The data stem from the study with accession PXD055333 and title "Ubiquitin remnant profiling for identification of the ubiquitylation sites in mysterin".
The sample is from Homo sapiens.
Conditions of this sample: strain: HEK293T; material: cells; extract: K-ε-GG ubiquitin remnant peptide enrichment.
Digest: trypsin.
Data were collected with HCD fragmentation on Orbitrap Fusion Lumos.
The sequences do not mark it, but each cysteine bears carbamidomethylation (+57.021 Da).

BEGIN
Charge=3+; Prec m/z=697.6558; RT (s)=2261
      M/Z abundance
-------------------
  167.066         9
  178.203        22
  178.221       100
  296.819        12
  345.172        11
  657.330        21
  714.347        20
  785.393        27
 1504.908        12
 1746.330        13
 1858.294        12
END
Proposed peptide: TTQSGQMSGEGK(gg)AGPPGGSSR (0.60); alternatively another sequence or form (0.40)
Neutral mass: 2089.946 Da
What each peak is:
| m/z | ion |
|---|---|
| 657.330 | y7 |
| 714.347 | y8 |
| 785.393 | y9 |